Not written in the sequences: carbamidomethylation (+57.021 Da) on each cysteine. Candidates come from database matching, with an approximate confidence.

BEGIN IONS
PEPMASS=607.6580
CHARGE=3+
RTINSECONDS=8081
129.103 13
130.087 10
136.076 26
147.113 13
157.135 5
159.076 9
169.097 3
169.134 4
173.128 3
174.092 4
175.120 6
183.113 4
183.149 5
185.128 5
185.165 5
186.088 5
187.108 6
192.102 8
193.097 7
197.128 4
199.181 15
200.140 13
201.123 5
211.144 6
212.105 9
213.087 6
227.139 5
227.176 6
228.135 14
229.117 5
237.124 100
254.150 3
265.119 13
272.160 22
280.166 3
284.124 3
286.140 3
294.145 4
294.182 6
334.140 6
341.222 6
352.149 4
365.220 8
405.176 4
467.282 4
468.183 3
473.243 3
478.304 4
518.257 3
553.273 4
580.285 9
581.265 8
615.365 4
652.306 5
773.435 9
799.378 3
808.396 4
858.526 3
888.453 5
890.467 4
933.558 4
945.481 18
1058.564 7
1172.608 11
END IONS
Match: TYSALINLGDGTHIAFK 0.99
Chemical formula: C83H129N21O25; Precursor mass error: +2.9 ppm; Explained intensity: 70%; Bonds covered: 12 of 16; From protein: Catechol O-methyltransferase domain-containing protein 1 (comt-3, Q965W3); Position in protein: 209-225; Precursor neutral mass: 1819.952 Da
Peak identities:
147.11  y1+ +K
294.18  y2+ +F
365.22  y3+ +A
183.11  y3++
478.30  y4+ +I
615.37  y5+ +H
773.44  y7+ +GT
888.45  y8+ +D
945.48  y9+ +G
473.24  y9++
1058.56  y10+ +L
1172.61  y11+ +N
265.12  b2+ +TY
352.15  b3+ +S
129.10  y1-H2O+
130.09  y1-NH3+
334.14  b3-H2O+
405.18  b4-H2O+
518.26  b5-H2O+
237.12  a2+
157.14  internal-AL-CO
159.08  internal-SA
185.13  internal-AL
199.18  internal-LI-CO
200.14  internal-IN-CO
227.18  internal-LI
228.14  internal-IN
254.15  internal-SAL-H2O
272.16  internal-SAL
286.14  internal-LGD
341.22  internal-LIN
136.08  Y immonium

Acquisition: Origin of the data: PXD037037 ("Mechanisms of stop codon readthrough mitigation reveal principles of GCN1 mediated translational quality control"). The study's record names Caenorhabditis elegans and Homo sapiens. Proteins were cut into peptides with trypsin. MS2 spectra: HCD, acquired on Q Exactive HF.